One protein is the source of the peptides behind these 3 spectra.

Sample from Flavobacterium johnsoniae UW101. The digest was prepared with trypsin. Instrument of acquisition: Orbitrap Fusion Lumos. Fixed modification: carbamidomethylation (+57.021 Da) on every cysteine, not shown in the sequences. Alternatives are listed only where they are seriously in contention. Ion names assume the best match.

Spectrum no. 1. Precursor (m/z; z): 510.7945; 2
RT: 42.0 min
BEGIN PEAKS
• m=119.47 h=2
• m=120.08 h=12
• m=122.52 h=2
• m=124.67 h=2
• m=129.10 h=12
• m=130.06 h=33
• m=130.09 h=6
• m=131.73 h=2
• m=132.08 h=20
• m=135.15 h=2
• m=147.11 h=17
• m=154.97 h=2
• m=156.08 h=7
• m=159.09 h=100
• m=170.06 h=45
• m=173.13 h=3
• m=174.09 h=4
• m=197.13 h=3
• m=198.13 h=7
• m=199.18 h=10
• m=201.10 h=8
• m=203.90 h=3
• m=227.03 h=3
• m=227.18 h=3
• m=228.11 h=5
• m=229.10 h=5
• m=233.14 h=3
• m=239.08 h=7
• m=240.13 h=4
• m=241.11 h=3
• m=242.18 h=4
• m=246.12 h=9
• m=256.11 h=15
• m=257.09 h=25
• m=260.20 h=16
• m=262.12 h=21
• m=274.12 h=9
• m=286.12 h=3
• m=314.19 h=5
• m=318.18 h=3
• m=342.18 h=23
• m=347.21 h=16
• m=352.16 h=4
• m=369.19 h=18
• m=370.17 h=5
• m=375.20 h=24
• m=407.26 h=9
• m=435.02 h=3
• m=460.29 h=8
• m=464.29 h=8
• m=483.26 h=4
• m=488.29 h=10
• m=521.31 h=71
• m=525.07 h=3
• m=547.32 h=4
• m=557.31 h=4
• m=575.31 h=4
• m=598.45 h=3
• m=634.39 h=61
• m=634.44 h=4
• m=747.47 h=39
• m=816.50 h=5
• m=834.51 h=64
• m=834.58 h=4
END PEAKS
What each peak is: F immonium at 120.08 | y1-H2O at 129.10 | y1-NH3 at 130.09 | y1 at 147.11 | W immonium at 159.09 | internal LI-CO at 199.18 | internal LI at 227.18 | y2-H2O at 242.18 | a2 at 246.12 | b2-H2O at 256.11 | y2 at 260.20 | internal GGF at 262.12 | b2 at 274.12 | internal GFL at 318.18 | b3-H2O at 369.19 | internal IGGF at 375.20 | y3 at 407.26 | y4 at 464.29 | y5 at 521.31 | b5 at 557.31 | y6 at 634.39 | y7 at 747.47 | y8-H2O at 816.50 | y8 at 834.51
Suggested sequence: WSLIGGFLK - very high

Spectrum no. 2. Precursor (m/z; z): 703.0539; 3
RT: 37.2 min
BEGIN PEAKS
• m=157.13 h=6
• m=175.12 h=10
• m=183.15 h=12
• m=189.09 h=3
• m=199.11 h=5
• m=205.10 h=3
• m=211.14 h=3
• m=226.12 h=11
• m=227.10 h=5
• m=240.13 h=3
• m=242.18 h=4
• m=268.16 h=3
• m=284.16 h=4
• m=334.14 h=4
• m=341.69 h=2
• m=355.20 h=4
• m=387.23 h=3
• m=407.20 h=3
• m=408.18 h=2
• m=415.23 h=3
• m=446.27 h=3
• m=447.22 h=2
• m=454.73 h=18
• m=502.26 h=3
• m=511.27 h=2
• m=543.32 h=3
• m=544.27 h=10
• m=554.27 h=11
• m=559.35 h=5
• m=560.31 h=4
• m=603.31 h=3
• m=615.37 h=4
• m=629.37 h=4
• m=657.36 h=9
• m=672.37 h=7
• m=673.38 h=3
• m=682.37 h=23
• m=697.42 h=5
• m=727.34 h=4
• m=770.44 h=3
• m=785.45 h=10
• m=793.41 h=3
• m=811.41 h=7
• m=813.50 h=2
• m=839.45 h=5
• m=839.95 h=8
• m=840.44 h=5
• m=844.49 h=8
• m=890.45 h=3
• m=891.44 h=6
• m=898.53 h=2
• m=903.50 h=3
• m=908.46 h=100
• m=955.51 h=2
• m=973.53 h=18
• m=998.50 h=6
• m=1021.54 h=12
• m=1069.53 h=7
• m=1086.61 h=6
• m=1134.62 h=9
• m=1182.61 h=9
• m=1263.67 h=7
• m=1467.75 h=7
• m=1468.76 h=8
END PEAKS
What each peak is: y1 at 175.12 | internal PI-CO at 183.15 | b2 at 189.09 | internal PE-CO at 199.11 | internal GF at 205.10 | internal PI at 211.14 | internal PE at 227.10 | internal IK at 242.18 | internal PIG at 268.16 | b3-H2O at 284.16 | internal GFE at 334.14 | y5++ at 341.69 | internal PEK at 355.20 | y3 at 407.20 | internal PIGF at 415.23 | internal IGFE at 447.22 | y7++ at 454.73 | internal PEKF at 502.26 | y8++ at 511.27 | internal PIGFE at 544.27 | y4 at 554.27 | internal PEKFT at 603.31 | internal PIGFEL at 657.36 | y5 at 682.37 | b7 at 697.42 | y6 at 811.41 | y14++ at 839.45 | y14++ 13C at 839.95 | b8 at 844.49 | y7-H2O at 890.45 | y7-NH3 at 891.44 | y15++ at 903.50 | y7 at 908.46 | b9-H2O at 955.51 | b9 at 973.53 | y8 at 1021.54 | b10 at 1086.61 | y9 at 1134.62 | y10 at 1263.67 | y12 at 1467.75 | y12 13C at 1468.76
Suggested sequence: TSIKPIGFELLPEKFTMR - very high

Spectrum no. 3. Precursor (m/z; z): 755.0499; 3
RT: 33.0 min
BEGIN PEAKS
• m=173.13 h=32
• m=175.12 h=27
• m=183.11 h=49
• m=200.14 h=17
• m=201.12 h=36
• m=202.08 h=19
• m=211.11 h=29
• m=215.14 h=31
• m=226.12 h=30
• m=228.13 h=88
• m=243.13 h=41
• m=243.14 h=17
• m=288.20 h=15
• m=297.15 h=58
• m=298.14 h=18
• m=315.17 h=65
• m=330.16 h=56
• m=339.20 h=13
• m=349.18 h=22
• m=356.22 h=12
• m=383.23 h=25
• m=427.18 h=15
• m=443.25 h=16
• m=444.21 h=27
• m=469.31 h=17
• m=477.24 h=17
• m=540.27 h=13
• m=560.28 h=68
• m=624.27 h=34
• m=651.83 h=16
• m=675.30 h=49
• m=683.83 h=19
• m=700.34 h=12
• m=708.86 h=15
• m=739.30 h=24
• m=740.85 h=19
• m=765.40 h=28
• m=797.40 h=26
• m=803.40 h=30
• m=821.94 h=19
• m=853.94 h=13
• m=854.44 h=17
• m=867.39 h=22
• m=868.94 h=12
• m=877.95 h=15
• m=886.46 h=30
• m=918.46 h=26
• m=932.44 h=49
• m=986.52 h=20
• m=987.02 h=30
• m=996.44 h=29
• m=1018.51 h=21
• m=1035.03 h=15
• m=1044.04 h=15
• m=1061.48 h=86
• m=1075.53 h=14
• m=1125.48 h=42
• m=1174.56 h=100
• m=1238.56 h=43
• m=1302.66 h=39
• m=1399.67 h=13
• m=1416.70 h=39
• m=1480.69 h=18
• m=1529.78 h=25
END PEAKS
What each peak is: y1 at 175.12 | a2 at 200.14 | b2-NH3 at 211.11 | b2 at 228.13 | b3-H2O at 297.15 | b3-NH3 at 298.14 | b3 at 315.17 | internal SLE at 330.16 | y3 at 349.18 | internal LEI at 356.22 | internal SLEI at 443.25 | internal NSLE at 444.21 | internal ILNK at 469.31 | y4 at 477.24 | b5-NH3 at 540.27 | y5-CH4SO at 560.28 | y5 at 624.27 | y11-CH4SO++ at 651.83 | y6-CH4SO at 675.30 | y11++ at 683.83 | y12-CH4SO++ at 708.86 | y6 at 739.30 | y12++ at 740.85 | y13-CH4SO++ at 765.40 | y13++ at 797.40 | y7-CH4SO at 803.40 | y14-CH4SO++ at 821.94 | y14++ at 853.94 | y14++ 13C at 854.44 | y7 at 867.39 | y15-CH4SO++ at 886.46 | y15++ at 918.46 | y8-CH4SO at 932.44 | y17-CH4SO++ at 986.52 | y17-CH4SO++ 13C at 987.02 | y8 at 996.44 | y17++ at 1018.51 | y9-CH4SO at 1061.48 | y18++ at 1075.53 | y9 at 1125.48 | y10-CH4SO at 1174.56 | y10 at 1238.56 | y11-CH4SO at 1302.66 | y12-CH4SO at 1416.70 | y12 at 1480.69 | y13-CH4SO at 1529.78
Suggested sequence: INSLEILNKLEEKDM(+15.99)QSSR - very high

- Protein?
  NUDIX hydrolase (Fjoh_1117, A5FKX3).

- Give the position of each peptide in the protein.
  WSLIGGFLK (43-51), TSIKPIGFELLPEKFTMR (146-163), INSLEILNKLEEKDMQSSR (186-204).

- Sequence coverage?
  46 of 229 amino acid residues (20%).